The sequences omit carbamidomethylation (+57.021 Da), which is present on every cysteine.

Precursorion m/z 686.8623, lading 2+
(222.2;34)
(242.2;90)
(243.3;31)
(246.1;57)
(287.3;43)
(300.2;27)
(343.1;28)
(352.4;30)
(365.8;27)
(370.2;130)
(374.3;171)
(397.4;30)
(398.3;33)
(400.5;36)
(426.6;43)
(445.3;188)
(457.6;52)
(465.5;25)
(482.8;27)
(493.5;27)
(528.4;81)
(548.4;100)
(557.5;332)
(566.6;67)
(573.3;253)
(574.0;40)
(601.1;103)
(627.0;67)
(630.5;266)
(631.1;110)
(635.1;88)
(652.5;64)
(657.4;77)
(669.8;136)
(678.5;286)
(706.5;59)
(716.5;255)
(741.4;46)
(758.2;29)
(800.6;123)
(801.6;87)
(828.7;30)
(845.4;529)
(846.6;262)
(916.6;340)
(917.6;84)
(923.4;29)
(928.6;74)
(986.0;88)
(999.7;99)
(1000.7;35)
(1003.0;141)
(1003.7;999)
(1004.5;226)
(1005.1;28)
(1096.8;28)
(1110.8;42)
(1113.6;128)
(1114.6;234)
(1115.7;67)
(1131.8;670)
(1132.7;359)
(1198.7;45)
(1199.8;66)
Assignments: 246.1: y2 +AR, 374.3: y3 +Q, 445.3: y4 +A, 573.3: y5 +Q, 716.5: y6 +E[+14.0157], 845.4: y7 +E, 916.6: y8 +A, 1003.7: y9 +S, 1131.8: y10 +Q, 566.6: y10^2+, 630.5: y11^2+ +K, 242.2: b2 +LK, 370.2: b3 +Q, 528.4: b5 +SA, 657.4: b6 +E, 800.6: b7 +E[+14.0157], 928.6: b8 +Q, 999.7: b9 +A, 1198.7: b11 +QA, 1113.6: y10-H2O, 1114.6: y10-NH3, 557.5: y10-H2O^2+, 352.4: b3-H2O, 1110.8: b10-NH3, 846.6: y7 isotope, 917.6: y8 isotope, 1000.7: b9 isotope, 1115.7: y10-NH3 isotope, 1132.7: y10 isotope
Putative peptide: LKQSAEE[+14.0157]QAQAR
Probability correct: 0.90
Mods: methylation on E7
Formula: C56H97N19O21
Precursor error: -0.4 ppm
Matched intensity: 72%
From protein: Plectin (PLEC, Q15149)
Measured neutral mass: 1371.710 Da
Order not fixed by the main ion series: none

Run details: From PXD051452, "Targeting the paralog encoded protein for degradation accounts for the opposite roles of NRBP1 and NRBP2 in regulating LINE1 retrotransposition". This sample is of Homo sapiens origin. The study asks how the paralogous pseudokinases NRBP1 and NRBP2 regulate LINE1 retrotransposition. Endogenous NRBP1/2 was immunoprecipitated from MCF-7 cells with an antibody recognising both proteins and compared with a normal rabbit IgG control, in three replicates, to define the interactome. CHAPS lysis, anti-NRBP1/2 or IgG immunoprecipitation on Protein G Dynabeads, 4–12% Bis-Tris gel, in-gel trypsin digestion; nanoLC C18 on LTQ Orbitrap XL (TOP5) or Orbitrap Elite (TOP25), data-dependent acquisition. The sample: strain: MCF-7; material: cells; extract: immunoprecipitate, in-gel trypsin digest. Peptides were generated by digestion with trypsin. Low-resolution MS/MS; allow 0.5 m/z on fragment masses.